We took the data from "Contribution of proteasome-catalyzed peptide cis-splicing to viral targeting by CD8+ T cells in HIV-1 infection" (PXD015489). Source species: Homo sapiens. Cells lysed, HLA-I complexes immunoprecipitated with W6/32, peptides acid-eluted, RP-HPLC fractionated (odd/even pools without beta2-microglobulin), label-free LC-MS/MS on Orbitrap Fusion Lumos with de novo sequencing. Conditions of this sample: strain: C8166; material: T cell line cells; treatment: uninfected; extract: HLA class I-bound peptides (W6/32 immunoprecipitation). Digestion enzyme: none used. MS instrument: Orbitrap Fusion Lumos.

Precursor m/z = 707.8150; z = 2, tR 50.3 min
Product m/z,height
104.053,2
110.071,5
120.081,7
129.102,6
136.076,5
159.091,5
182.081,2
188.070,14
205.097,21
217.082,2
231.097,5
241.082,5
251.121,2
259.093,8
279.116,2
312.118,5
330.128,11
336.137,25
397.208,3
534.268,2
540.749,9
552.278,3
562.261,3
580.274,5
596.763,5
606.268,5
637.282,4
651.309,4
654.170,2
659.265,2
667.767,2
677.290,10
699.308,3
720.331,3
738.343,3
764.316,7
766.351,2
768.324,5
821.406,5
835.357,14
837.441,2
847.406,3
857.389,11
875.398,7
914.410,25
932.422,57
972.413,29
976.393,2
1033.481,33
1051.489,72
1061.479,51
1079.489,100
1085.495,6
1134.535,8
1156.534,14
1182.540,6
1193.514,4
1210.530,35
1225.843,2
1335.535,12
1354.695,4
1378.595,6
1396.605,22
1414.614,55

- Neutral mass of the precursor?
  1413.615 Da, calculated as (m/z − 1.00728) × 2.

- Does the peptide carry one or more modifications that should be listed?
  Modifications to report: none.

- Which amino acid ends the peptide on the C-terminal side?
  Tryptophan, written W.

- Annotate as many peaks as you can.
  m/z 205.097: y_1
m/z 336.137: y_2
m/z 677.290: y_5
m/z 764.316: y_6
m/z 835.357: y_7
m/z 972.413: y_8
m/z 1085.495: y_9
m/z 1156.534: y_10
m/z 259.093: b_2
m/z 330.128: b_3
m/z 580.274: b_5
m/z 651.309: b_6
m/z 738.343: b_7
m/z 875.398: b_8
m/z 932.422: b_9
m/z 1079.489: b_10
m/z 1210.530: b_11
m/z 241.082: b_2-H2O
m/z 312.118: b_3-H2O
m/z 562.261: b_5-H2O
m/z 720.331: b_7-H2O
m/z 857.389: b_8-H2O
m/z 914.410: b_9-H2O
m/z 1061.479: b_10-H2O
m/z 596.763: b_11-H2O++
m/z 231.097: a_2
m/z 552.278: a_5
m/z 847.406: a_8
m/z 1051.489: a_10
m/z 1182.540: a_11
m/z 1414.614: prec
m/z 251.121: internal FM-CO
m/z 279.116: internal FM
m/z 104.053: immonium M
m/z 110.071: immonium H
m/z 120.081: immonium F
m/z 159.091: immonium W

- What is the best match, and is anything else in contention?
  EEALHASHGFMW 99%

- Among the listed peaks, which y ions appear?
  y1, y2, y5, y6, y7, y8, y9 and y10.

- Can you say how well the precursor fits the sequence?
  +1.3 ppm, based on a calculated m/z of 707.8141.

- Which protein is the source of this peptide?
  NADH dehydrogenase [ubiquinone] 1 alpha subcomplex subunit 13 (NDUFA13, Q9P0J0), residues 131 to 142.